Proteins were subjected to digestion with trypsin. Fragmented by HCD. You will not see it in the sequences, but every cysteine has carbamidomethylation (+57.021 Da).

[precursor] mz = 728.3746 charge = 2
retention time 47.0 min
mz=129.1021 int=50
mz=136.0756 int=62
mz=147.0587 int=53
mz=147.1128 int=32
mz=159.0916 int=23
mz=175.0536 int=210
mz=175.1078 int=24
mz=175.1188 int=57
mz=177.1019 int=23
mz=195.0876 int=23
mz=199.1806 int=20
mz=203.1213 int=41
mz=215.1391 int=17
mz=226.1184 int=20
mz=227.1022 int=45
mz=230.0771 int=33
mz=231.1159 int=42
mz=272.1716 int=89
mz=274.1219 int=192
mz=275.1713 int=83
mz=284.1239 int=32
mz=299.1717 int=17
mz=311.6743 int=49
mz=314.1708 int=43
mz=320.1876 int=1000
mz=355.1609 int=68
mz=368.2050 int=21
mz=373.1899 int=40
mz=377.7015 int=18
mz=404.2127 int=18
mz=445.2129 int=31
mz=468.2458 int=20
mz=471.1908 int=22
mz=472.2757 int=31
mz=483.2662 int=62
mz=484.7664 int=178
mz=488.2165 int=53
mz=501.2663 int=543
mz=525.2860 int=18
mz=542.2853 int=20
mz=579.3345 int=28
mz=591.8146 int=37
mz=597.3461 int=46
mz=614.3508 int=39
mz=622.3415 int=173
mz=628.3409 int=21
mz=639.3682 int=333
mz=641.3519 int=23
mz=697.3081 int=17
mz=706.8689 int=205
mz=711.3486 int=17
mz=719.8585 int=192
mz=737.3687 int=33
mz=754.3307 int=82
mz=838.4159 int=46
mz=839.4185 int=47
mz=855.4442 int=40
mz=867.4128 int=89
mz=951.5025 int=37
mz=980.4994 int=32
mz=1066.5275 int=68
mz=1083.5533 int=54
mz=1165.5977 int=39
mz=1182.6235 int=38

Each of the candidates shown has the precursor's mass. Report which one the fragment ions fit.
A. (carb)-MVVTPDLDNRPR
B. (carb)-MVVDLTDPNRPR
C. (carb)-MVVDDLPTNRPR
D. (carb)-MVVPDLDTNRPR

Option B, (carb)-MVVDLTDPNRPR.

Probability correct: 99%
Fragment annotation:
- a1, 147.0587
- b1, 175.0536
- y1, 175.1188
- y2, 272.1716
- b2, 274.1219
- internal VVD, 314.1708
- internal PNR, 368.2050
- b3, 373.1899
- y6 2+, 377.7015
- y8 2+, 484.7664
- b4, 488.2165
- y4-NH3, 525.2860
- y9 2+, 542.2853
- y10 2+, 591.8146
- y5-NH3, 622.3415
- y5, 639.3682
- y11 2+, 641.3519
- parent-NH3 2+, 719.8585
- y6-NH3, 737.3687
- y7-NH3, 838.4159
- y7-NH3 iso1, 839.4185
- y7, 855.4442
- y8-NH3, 951.5025
- y9-NH3, 1066.5275
- y9, 1083.5533
- y10-NH3, 1165.5977
- y10, 1182.6235